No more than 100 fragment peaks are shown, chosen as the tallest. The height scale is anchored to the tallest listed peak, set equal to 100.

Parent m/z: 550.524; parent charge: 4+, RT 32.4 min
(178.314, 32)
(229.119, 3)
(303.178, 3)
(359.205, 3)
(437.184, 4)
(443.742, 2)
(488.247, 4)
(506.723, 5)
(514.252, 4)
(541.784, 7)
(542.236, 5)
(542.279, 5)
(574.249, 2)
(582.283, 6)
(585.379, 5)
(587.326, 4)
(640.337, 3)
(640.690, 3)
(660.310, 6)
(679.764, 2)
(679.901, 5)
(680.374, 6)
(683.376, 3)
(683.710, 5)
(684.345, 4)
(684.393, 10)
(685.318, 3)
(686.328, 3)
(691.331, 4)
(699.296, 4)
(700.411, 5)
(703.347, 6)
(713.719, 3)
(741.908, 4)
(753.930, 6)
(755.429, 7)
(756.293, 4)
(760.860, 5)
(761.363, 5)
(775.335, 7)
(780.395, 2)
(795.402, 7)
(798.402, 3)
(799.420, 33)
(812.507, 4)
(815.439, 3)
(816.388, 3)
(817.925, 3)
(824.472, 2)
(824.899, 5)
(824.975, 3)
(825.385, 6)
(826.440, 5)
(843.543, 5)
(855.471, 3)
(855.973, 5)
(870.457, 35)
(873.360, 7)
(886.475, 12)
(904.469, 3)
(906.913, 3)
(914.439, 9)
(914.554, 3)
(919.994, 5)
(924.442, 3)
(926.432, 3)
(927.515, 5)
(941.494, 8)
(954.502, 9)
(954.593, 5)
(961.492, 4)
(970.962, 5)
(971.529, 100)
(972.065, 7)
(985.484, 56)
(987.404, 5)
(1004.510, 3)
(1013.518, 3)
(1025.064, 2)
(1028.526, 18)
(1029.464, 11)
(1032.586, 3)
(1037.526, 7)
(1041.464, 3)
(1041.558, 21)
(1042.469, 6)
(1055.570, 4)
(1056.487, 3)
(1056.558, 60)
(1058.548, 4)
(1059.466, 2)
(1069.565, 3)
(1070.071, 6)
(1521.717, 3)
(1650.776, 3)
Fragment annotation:
ion	m/z
z10++	582.28
z12++	703.35
z13++	760.86
z14++	825.39
z15++	906.91
z16++	970.96
c5	680.37
c6	795.40
c7	924.44
c8	1037.53
c10++	640.34
c15++	904.47
c16++	961.49
c17+++	684.35
z13+H	1521.72
z13++ 13C	761.36
Leading candidate: KNKYEDEINKRTAAENEF (0.90)
Modifications: none; Formula: C94H147N27O34; Calculated monoisotopic mass: 2198.0604 Da; Backbone bonds with an ion: 11 of 17; Observed mass: 2198.067 Da

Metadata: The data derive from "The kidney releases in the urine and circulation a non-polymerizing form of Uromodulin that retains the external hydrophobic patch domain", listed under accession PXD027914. The origin of the sample is Homo sapiens. Protease for the digest: chymotrypsin. How were the ions fragmented? By EThcD.